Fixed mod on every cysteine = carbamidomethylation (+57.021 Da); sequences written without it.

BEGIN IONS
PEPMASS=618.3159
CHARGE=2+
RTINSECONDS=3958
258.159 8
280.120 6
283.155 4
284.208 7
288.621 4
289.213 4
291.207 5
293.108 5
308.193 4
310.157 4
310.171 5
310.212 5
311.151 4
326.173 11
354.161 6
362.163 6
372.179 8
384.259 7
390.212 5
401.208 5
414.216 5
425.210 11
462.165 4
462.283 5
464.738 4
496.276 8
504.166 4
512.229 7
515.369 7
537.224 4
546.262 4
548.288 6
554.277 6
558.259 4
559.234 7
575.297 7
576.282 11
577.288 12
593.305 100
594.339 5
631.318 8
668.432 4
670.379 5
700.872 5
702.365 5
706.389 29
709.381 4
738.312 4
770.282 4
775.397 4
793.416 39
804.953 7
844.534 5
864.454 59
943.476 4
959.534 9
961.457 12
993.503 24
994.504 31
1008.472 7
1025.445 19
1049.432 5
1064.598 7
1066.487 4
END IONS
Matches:
#1 ELEASLPSSFR - 0.99
Calculated mass: 1234.6194 Da | Error: -1.7 ppm | Matched intensity: 48% | Backbone bonds with an ion: 5 of 10 | From protein: Putative methyltransferase SPBC8D2.16c (pi049, O13641) | Location: 246-256 | Organism: Schizosaccharomyces pombe | Observed mass: 1234.617 Da
Peak labels:
354.16,b3-H2O
372.18,b3
425.21,b4-H2O
512.23,b5-H2O
575.30,y5-H2O
576.28,y5-NH3
593.31,y5
706.39,y6
775.40,y7-H2O
793.42,y7
864.45,y8
993.50,y9

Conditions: The material is from Schizosaccharomyces pombe 927. The sample: material: mitochondria; extract: anti-cMyc immunoprecipitate. Proteins were cut into peptides with trypsin. Mass spectrometer: timsTOF Pro.